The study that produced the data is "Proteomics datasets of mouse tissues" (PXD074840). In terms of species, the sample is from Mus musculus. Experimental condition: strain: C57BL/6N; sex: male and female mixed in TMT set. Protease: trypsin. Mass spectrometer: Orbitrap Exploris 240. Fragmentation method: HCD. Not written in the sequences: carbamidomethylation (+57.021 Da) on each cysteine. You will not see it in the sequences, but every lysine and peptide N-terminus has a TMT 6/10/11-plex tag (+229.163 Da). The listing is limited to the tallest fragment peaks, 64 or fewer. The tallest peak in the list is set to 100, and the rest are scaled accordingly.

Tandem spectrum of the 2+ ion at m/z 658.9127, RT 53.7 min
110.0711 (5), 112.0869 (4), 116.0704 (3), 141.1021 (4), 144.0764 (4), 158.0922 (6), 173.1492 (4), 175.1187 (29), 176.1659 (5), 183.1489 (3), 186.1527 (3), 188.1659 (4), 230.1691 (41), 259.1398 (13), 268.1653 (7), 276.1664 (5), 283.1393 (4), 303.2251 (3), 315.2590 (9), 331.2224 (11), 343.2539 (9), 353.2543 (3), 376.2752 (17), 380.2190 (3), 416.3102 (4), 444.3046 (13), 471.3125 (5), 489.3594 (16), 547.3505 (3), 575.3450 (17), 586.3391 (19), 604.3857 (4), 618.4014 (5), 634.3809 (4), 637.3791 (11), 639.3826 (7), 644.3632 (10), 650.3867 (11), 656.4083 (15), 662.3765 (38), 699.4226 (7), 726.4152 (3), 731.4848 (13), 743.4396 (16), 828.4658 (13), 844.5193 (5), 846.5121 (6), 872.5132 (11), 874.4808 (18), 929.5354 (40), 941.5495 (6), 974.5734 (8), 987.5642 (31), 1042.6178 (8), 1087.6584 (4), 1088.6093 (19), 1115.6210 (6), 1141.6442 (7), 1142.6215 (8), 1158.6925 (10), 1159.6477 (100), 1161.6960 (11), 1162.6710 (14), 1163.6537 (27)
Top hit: LQDLELK
Estimated confidence: 0.99
Mods: only the fixed ones; Precursor mass error: -0.6 ppm; Cleavages seen: 6 of 6; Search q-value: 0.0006
Fragment ions:
110.0711 5 ?
112.0869 4 ?
116.0704 3 ?
141.1021 4 ?
144.0764 4 ?
158.0922 6 ?
173.1492 4 ?
175.1187 29 ?
176.1659 5 ?
183.1489 3 ?
186.1527 3 ?
188.1659 4 ?
230.1691 41 intact tag
259.1398 13 ?
268.1653 7 ?
276.1664 5 ?
283.1393 4 ?
303.2251 3 ?
315.2590 9 a1
331.2224 11 ?
343.2539 9 b1
353.2543 3 ?
376.2752 17 y1
380.2190 3 ?
416.3102 4 ?
444.3046 13 ?
471.3125 5 b2
489.3594 16 y2
547.3505 3 ?
575.3450 17 ?
586.3391 19 b3
604.3857 4 ?
618.4014 5 y3
634.3809 4 ?
637.3791 11 ?
639.3826 7 ?
644.3632 10 ?
650.3867 11 ?
656.4083 15 ?
662.3765 38 ?
699.4226 7 b4
726.4152 3 ?
731.4848 13 y4
743.4396 16 ?
828.4658 13 b5
844.5193 5 ?
846.5121 6 y5
872.5132 11 ?
874.4808 18 ?
929.5354 40 ?
941.5495 6 b6
974.5734 8 y6
987.5642 31 ?
1042.6178 8 ?
1087.6584 4 ?
1088.6093 19 ?
1115.6210 6 ?
1141.6442 7 ?
1142.6215 8 ?
1158.6925 10 ?
1159.6477 100 ?
1161.6960 11 ?
1162.6710 14 ?
1163.6537 27 ?
Further peaks fit a co-eluting peptide: TLMSPLGITR, 2+, precursor 659.39. Ions: y1 175.1187, y2 276.1664, b2 444.3046, b3 575.3450, y6 656.4083, b4 662.3765, y7 743.4396, b6 872.5132, y8 874.4808, b7 929.5354, y9 987.5642, b8 1042.6178